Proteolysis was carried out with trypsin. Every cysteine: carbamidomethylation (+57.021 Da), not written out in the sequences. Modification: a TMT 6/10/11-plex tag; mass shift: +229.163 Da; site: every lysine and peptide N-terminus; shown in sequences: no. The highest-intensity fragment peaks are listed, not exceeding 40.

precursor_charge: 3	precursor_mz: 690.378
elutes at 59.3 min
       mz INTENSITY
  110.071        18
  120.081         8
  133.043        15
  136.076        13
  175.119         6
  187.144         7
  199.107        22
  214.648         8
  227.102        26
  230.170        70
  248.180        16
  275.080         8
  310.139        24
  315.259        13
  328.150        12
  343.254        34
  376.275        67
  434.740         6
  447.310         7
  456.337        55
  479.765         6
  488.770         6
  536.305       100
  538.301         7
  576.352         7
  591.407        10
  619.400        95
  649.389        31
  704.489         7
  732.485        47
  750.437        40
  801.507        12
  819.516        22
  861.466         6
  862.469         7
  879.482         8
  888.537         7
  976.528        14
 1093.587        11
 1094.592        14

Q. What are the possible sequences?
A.
  ILYISCNPETLCK (99%)

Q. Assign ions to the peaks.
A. {"376.275": "y1 +K", "536.305": "y2 +C", "649.389": "y3 +L", "750.437": "y4 +T", "879.482": "y5 +E", "976.528": "y6 +P", "488.770": "y6^2", "343.254": "b1 +I", "456.337": "b2 +L", "619.400": "b3 +Y", "732.485": "b4 +I", "819.516": "b5 +S", "1093.587": "b7 +CN", "861.466": "y5-18", "479.765": "y6-18^2", "801.507": "b5-18", "315.259": "a1", "591.407": "a3", "704.489": "a4", "199.107": "internal PE-28", "227.102": "internal PE", "275.080": "internal CN", "310.139": "internal PET-18", "328.150": "internal PET", "133.043": "imm. C(cam)", "136.076": "imm. Y", "230.170": "tag ion", "862.469": "y5-18 isotope", "1094.592": "b7 isotope"}

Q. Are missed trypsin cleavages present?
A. Zero.

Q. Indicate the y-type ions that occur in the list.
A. y1, y2, y3, y4, y5 and y6.